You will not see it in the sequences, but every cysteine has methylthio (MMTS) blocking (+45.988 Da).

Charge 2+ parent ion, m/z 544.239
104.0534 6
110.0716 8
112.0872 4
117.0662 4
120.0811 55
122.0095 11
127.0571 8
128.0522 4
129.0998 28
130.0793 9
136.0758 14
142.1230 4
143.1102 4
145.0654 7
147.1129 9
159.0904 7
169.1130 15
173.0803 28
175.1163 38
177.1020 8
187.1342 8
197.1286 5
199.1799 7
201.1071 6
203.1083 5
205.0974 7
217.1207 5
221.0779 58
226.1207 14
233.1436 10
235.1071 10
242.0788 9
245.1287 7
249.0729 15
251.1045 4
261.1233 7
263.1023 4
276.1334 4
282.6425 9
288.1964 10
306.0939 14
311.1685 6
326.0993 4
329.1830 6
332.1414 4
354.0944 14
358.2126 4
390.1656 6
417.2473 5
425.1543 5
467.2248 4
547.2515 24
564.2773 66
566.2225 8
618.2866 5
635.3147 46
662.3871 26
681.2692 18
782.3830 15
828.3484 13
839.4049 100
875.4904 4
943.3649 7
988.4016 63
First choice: VCGFAPYER, 99%
Modifications: only the fixed ones
Molecular formula: C48H70N12O13S2
Theoretical neutral mass: 1086.4627 Da
Matched intensity: 61%
Bond coverage: 7 of 8
Precursor neutral mass: 1086.463 Da
Annotation: 175.1163 y1; 467.2248 y3; 564.2773 y4; 282.6425 y4²⁺; 635.3147 y5; 782.3830 y6; 839.4049 y7; 988.4016 y8; 249.0729 b2; 306.0939 b3; 547.2515 y4-NH3; 618.2866 y5-NH3; 221.0779 a2; 177.1020 internal GF-CO; 205.0974 internal GF; 261.1233 internal PY; 276.1334 internal GFA; 354.0944 internal CGF; 390.1656 internal PYE; 112.0872 Imm-R-NH3; 120.0811 Imm-F; 136.0758 Imm-Y

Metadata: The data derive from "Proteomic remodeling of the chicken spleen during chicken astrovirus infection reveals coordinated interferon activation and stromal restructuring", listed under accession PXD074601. Derived from Gallus gallus. Sample details: strain: specific-pathogen-free White Leghorn; material: spleen; time: 4 days post-infection. Proteins were digested with trypsin. Spectrometer: Q Exactive.